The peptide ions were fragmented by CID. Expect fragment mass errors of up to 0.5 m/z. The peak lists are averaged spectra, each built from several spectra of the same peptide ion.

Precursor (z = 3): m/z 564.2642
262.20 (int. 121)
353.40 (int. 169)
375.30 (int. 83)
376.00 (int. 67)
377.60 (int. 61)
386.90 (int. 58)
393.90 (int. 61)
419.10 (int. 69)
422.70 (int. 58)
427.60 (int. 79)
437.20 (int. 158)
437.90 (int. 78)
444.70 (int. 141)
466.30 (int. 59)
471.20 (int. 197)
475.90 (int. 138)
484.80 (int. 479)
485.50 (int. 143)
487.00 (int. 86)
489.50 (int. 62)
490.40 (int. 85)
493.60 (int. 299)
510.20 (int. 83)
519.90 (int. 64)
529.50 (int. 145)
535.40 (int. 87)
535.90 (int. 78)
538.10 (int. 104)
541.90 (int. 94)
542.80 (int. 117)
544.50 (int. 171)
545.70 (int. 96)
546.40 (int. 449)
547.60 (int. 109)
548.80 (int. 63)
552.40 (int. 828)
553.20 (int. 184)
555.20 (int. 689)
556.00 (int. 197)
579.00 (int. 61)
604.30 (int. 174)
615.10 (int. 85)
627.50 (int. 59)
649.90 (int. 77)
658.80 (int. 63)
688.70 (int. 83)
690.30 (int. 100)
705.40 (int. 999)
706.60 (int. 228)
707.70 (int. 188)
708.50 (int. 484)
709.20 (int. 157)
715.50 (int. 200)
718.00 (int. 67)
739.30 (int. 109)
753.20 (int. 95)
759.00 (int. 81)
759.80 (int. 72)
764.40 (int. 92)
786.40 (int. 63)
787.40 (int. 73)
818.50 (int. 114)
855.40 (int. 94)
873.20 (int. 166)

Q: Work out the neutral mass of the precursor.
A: Using (m/z − 1.00728) × 3, the mass is 1689.771 Da.

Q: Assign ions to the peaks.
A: y2+ at 262.20, y3+ at 375.30, y4+ at 490.40, y5+ at 604.30, y6+ at 705.40, y6++ at 353.40, y7+ at 818.50, y9++ at 510.20, b5+ at 615.10, b7+ at 786.40, b7++ at 393.90, b8+ at 873.20, b8++ at 437.20, b10++ at 544.50, b12++ at 658.80, b13++ at 715.50, b14++ at 759.00, b9-H2O++ at 484.80, y6+ M+1 at 706.60

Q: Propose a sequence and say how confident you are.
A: {"HGQEYGNSITNDLSR": "very strong"}

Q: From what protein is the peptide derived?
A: E3 ubiquitin-protein ligase ptr1 (ptr1, O13834), residues 2663 to 2677.

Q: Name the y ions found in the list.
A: y2, y3, y4, y5, y6, y7 and y9.

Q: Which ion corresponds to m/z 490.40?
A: m/z 490.40 corresponds to y4+, i.e. the last 4 residues (DLSR), charge 1+.